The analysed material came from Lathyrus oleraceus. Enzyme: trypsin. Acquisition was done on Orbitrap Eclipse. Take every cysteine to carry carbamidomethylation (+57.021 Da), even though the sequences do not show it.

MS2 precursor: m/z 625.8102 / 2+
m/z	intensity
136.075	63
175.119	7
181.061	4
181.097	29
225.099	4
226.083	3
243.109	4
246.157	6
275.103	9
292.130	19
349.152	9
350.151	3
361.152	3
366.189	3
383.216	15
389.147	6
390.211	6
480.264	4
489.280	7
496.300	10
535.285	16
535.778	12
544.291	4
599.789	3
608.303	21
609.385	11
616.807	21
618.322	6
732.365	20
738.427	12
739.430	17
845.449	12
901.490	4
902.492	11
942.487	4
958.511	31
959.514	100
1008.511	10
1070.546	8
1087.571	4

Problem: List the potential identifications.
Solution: QNYLNEVSQR
Chance of being right: 0.99
Not ruled out: none found

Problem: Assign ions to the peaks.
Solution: imm(Y) 136.075, y1 175.119, b2-H2O 225.099, b2-NH3 226.083, b2 243.109, b3-NH3 389.147, y3 390.211, y4 489.280, precursor-H2O²⁺ 616.807, y5 618.322, y6 732.365, y7 845.449, y8 1008.511
Further peaks fit a co-eluting peptide: YQGYELIHAR, 2+, precursor 625.32. Ions: y2 246.157, b2 292.130, b3 349.152, y3 383.216, y4 496.300, y5 609.385, y6 738.427, y7 901.490, y8 958.511